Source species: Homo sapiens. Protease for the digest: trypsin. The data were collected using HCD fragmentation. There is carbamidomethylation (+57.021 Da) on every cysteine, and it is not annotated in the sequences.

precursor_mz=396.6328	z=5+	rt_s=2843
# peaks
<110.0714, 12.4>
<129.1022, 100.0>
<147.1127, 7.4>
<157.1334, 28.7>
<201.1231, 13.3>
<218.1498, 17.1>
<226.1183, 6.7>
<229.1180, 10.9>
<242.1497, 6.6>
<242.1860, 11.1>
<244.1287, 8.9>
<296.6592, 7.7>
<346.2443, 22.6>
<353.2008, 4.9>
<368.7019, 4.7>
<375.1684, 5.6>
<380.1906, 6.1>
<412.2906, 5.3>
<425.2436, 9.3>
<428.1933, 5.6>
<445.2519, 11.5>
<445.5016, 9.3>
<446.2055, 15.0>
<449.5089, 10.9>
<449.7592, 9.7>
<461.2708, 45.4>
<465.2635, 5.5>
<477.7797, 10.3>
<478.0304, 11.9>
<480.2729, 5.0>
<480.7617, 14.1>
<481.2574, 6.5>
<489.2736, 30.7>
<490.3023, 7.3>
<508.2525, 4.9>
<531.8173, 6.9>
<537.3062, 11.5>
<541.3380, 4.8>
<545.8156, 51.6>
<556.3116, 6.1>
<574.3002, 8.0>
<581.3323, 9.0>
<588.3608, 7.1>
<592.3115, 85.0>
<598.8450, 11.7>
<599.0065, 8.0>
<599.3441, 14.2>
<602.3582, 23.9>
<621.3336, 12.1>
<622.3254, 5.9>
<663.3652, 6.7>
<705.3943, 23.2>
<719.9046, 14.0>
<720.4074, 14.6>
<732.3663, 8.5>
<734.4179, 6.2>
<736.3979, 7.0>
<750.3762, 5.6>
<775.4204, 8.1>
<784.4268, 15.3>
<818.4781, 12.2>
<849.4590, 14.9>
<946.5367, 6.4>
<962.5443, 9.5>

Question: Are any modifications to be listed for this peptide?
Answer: Modifications to report: none.

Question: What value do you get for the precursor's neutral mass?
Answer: A neutral mass of 1978.128 Da follows from (m/z − 1.00728) × 5.

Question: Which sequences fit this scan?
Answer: ALKVEIEHLQLLMDKAK, 99%

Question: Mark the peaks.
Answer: 147.1127 is y1, 218.1498 is y2, 346.2443 is y3, 461.2708 is y4, 592.3115 is y5, 296.6592 is y5++, 705.3943 is y6, 353.2008 is y6++, 818.4781 is y7, 946.5367 is y8, 598.8450 is y10++, 663.3652 is y11++, 719.9046 is y12++, 480.2729 is y12+++, 784.4268 is y13++, 556.3116 is y14+++, 599.0065 is y15+++, 412.2906 is b4, 541.3380 is b5, 581.3323 is b10++, 129.1022 is y1-H2O, 201.1231 is y2-NH3, 574.3002 is y5-H2O, 465.2635 is y8-NH3++, 775.4204 is y13-H2O++, 157.1334 is a2, 229.1180 is internal VE, 242.1497 is internal LQ, 242.1860 is internal LK, 244.1287 is internal DK, 375.1684 is internal MDK, 380.1906 is internal IEH, 446.2055 is internal MDKA, 508.2525 is internal EHLQ, 110.0714 is immonium H, 599.3441 is y15+++ isotope, 720.4074 is y12++ isotope

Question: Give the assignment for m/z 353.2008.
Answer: m/z 353.2008 is assigned as y6++, that is, the last 6 residues (LMDKAK), charge 2+.

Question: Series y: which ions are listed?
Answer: y1, y2, y3, y4, y5, y6, y7, y8, y10, y11, y12, y13, y14 and y15.